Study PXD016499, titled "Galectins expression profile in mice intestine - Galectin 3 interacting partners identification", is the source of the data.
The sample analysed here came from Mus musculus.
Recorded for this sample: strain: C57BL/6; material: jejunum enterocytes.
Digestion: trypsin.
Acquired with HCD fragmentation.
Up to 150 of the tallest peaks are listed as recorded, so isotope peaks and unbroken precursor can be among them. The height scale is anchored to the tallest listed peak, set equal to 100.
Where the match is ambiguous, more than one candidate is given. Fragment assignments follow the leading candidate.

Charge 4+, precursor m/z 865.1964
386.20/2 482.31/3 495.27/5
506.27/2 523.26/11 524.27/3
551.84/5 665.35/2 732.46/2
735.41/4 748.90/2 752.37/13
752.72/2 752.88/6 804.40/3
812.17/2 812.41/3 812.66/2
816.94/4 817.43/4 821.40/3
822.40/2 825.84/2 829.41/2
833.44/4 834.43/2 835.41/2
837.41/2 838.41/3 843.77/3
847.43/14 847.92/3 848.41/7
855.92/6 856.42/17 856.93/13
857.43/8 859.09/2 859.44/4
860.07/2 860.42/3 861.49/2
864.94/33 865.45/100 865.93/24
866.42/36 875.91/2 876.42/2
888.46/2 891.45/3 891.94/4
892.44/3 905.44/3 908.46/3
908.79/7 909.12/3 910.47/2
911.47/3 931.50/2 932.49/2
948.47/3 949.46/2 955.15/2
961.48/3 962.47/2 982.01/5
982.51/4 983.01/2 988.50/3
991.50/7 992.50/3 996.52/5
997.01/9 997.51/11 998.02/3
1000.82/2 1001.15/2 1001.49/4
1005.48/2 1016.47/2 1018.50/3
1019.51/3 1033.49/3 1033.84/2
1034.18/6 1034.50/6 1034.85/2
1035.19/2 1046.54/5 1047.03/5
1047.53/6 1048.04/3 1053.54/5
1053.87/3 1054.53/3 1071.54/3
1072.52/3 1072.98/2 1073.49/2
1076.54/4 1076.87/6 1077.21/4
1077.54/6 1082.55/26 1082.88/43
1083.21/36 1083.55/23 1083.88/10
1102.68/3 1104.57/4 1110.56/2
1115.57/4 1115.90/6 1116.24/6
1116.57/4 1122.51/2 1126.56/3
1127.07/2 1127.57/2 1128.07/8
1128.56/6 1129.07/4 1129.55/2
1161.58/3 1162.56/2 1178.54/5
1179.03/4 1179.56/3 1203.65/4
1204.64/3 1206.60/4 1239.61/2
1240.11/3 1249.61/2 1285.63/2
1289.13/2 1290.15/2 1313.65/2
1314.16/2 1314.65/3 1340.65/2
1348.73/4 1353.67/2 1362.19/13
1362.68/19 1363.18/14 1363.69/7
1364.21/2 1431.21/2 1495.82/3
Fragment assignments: 482.31 [y4] | 732.46 [y6] | 861.49 [y7] | 1102.68 [y9] | 551.84 [y9++] | 1348.73 [y11] | 1495.82 [y12] | 816.94 [y13++] | 931.50 [y15++] | 982.01 [y16++] | 1046.54 [y17++] | 1128.07 [y18++] | 752.37 [y18+++] | 804.40 [y20+++] | 1313.65 [y23++] | 1362.19 [y24++] | 908.46 [y24+++] | 1053.54 [y28+++] | 1082.55 [y29+++] | 1115.57 [y30+++] | 735.41 [b7] | 1104.57 [b12] | 1203.65 [b13] | 1178.54 [b22++] | 1071.54 [b29+++] | 1353.67 [y24-NH3++] | 1290.15 [b24-H2O++] | 386.20 [int SGIQ] | 908.79 [y24+++ 13C] | 909.12 [y24+++ 13C2] | 982.51 [y16++ 13C] | 983.01 [y16++ 13C2] | 1053.87 [y28+++ 13C] | 1082.88 [y29+++ 13C] | 1083.21 [y29+++ 13C2] | 1083.55 [y29+++ 13C3] | 1115.90 [y30+++ 13C] | 1116.24 [y30+++ 13C2] | 1116.57 [y30+++ 13C3] | 1179.03 [b22++ 13C] | 1204.64 [b13 13C] | 1314.16 [y23++ 13C] | 1314.65 [y23++ 13C2] | 1362.68 [y24++ 13C] | 1363.18 [y24++ 13C2] | 1363.69 [y24++ 13C3]
Possible identities:
#1 LVSGIQHPGSAGVYETTQHFMDIKEHLHVVK [very strong, 99%]
Modified residues: none
Chemical formula: C155H241N43O45S
Calculated monoisotopic mass: 3456.7612 Da
Error: -1.4 ppm
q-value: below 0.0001
Source protein: Protein ERGIC-53 (Lman1, Q9D0F3)
Location: 424-454
Neutral mass: 3456.756 Da
Residues the ladder does not order: G4-H7, G9-A11, T17-Q18, M21-D22, I23-K24, H26-L27, H28-V29, V30-K31